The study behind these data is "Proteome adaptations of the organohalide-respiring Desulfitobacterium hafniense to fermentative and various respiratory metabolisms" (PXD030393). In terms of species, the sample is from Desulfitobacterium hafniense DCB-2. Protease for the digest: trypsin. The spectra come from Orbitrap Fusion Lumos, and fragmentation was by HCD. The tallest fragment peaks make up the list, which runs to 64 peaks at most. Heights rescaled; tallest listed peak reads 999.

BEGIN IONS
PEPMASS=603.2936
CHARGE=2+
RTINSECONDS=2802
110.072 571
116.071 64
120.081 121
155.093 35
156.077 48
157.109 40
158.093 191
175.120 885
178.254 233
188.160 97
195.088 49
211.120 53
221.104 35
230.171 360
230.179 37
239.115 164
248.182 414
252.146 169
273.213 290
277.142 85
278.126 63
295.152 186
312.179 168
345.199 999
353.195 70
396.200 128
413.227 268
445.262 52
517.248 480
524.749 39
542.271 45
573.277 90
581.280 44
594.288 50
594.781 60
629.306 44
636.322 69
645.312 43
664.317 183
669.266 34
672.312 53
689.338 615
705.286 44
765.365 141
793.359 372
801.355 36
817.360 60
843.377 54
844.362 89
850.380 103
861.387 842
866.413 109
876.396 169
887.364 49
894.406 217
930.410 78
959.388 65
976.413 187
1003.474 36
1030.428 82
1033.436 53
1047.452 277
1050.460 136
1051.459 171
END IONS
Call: [TMT6plex]-N[Deamidated]GDFETHR (confidence 0.99)
PTMs: a TMT 6/10/11-plex tag on the N-terminus and deamidation on N1
Monoisotopic mass: 1204.5676 Da
Share of listed intensity explained: 70%
Source protein: Carbonic anhydrase (Dhaf_2660, B8FW74)
Position in protein: 15-22
Precursor neutral mass: 1204.573 Da
Fragment ions: 110.072 H immonium; 120.081 F immonium; 157.109 y1-H2O; 158.093 y1-NH3; 175.120 y1; 211.120 int(TH-CO); 221.104 int(TH-H2O); 230.171 tag ion; 239.115 int(TH); 295.152 y2-NH3; 312.179 y2; 345.199 b1; 396.200 y3-NH3; 413.227 y3; 517.248 b3; 542.271 y4; 594.288 precursor-H2O++; 594.781 precursor-NH3++; 636.322 a4; 664.317 b4; 672.312 y5-NH3; 689.338 y5; 765.365 a5; 793.359 b5; 843.377 y7-H2O; 844.362 y7-NH3; 861.387 y7; 866.413 a6; 876.396 b6-H2O; 894.406 b6